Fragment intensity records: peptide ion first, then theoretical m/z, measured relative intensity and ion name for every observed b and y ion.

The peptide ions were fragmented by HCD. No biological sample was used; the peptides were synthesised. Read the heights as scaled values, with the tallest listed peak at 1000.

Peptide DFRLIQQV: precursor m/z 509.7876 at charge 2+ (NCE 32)
118.086 = 160 (y1) / 246.145 = 110 (y2) / 263.103 = 30 (b2) / 323.190 = 40 (b5^2) / 374.203 = 20 (y3) / 387.219 = 100 (b6^2) /
419.204 = 220 (b3) / 451.248 = 30 (b7^2) / 532.288 = 490 (b4) / 645.372 = 1000 (b5) / 756.473 = 50 (y6) / 773.430 = 880 (b6) /
901.489 = 220 (b7)

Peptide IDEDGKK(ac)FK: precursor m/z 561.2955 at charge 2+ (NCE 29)
147.113 = 100 (y1) / 229.118 = 320 (b2) / 294.181 = 80 (y2) / 325.205 = 40 (y5^2) / 358.161 = 50 (b3) / 382.719 = 60 (y6^2) /
447.240 = 400 (y7^2) / 464.287 = 140 (y3) / 473.188 = 50 (b4) / 504.753 = 1000 (y8^2) / 592.382 = 40 (y4) / 649.403 = 270 (y5) /
658.304 = 10 (b6) / 764.430 = 300 (y6) / 828.410 = 50 (b7) / 893.473 = 360 (y7) / 975.478 = 50 (b8) / 1008.500 = 530 (y8)

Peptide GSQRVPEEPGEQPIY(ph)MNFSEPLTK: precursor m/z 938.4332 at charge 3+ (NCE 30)
147.113 = 60 (y1) / 248.160 = 110 (y2) / 429.220 = 130 (b4) / 458.297 = 490 (y4) / 528.289 = 310 (b5) / 583.775 = 80 (b11^2) /
587.340 = 70 (y5) / 647.805 = 120 (b12^2) / 674.372 = 120 (y6) / 696.331 = 40 (b13^2) / 752.873 = 30 (b14^2) / 754.384 = 130 (b7) /
760.349 = 1000 (y12^2) / 821.440 = 110 (y7) / 874.388 = 60 (b15^2) / 883.427 = 800 (b8) / 935.483 = 160 (y8) / 965.936 = 160 (y16^2) /
1037.501 = 90 (b10) / 1066.524 = 160 (y9) / 1166.544 = 280 (b11) / 1294.602 = 580 (b12) / 1309.553 = 190 (y10) / 1422.637 = 50 (y11) /
1519.690 = 200 (y12)

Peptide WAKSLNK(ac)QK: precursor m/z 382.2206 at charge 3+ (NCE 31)
147.113 = 270 (y1) / 275.171 = 150 (y2) / 444.269 = 150 (y7^2) / 445.277 = 310 (y3) / 479.788 = 180 (y8^2) / 559.320 = 460 (y4) /
672.404 = 220 (y5) / 759.436 = 1000 (y6)

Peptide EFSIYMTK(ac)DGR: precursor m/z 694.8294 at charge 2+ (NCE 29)
175.119 = 10 (y1) / 232.140 = 120 (y2) / 277.118 = 100 (b2) / 347.167 = 60 (y3) / 364.150 = 130 (b3) / 456.716 = 50 (y7^2) /
477.234 = 20 (b4) / 517.273 = 110 (y4) / 618.321 = 340 (y5) / 749.361 = 520 (y6) / 912.424 = 1000 (y7) / 1025.508 = 150 (y8) /
1112.541 = 300 (y9)

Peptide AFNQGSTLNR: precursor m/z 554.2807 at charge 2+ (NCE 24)
175.119 = 50 (y1) / 219.113 = 310 (b2) / 289.162 = 130 (y2) / 333.156 = 160 (b3) / 388.206 = 40 (y7^2) / 402.246 = 90 (y3) /
445.228 = 650 (y8^2) / 461.214 = 140 (b4) / 503.294 = 160 (y4) / 518.236 = 50 (b5) / 518.762 = 130 (y9^2) / 590.326 = 200 (y5) /
605.268 = 20 (b6) / 647.347 = 1000 (y6) / 775.406 = 360 (y7) / 889.449 = 480 (y8)

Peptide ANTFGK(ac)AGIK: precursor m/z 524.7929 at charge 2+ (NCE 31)
147.113 = 120 (y1) / 186.087 = 370 (b2) / 260.197 = 30 (y2) / 287.135 = 150 (b3) / 317.218 = 120 (y3) / 381.729 = 80 (y7^2) /
388.255 = 190 (y4) / 432.253 = 40 (y8^2) / 558.361 = 80 (y5) / 615.382 = 1000 (y6) / 762.451 = 580 (y7) / 863.499 = 520 (y8)

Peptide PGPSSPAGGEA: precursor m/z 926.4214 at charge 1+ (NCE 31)
155.081 = 70 (b2) / 339.166 = 40 (b4) / 404.178 = 40 (y5) / 426.198 = 100 (b5) / 501.230 = 1000 (y6) / 588.262 = 170 (y7) /
594.288 = 100 (b7) / 651.310 = 50 (b8) / 772.347 = 300 (y9) / 829.369 = 160 (y10) / 837.374 = 160 (b10)

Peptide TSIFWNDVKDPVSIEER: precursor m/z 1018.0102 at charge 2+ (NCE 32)
175.119 = 120 (y1) / 189.087 = 70 (b2) / 302.171 = 190 (b3) / 304.162 = 110 (y2) / 433.204 = 90 (y3) / 449.239 = 80 (b4) /
546.288 = 60 (y4) / 586.320 = 20 (y10^2) / 633.320 = 100 (y5) / 700.854 = 30 (y12^2) / 749.362 = 30 (b6) / 793.894 = 60 (y13^2) /
829.441 = 1000 (y7) / 867.428 = 90 (y14^2) / 923.970 = 30 (y15^2) / 944.468 = 210 (y8) / 1072.563 = 230 (y9) / 1171.632 = 150 (y10) /
1206.579 = 80 (b10) / 1286.659 = 120 (y11) / 1400.702 = 200 (y12) / 1402.700 = 40 (b12) / 1586.781 = 100 (y13)

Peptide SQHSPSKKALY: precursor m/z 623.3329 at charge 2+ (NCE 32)
182.081 = 116 (y1) / 216.098 = 290 (b2) / 295.165 = 275 (y2) / 353.157 = 898 (b3) / 440.189 = 551 (b4) / 440.735 = 290 (b8^2) /
476.254 = 478 (b9^2) / 494.297 = 377 (y4) / 515.788 = 753 (y9^2) / 532.796 = 1000 (b10^2) / 624.274 = 116 (b6) / 806.477 = 841 (y7) /
880.464 = 232 (b8) / 893.509 = 667 (y8) / 1030.568 = 275 (y9)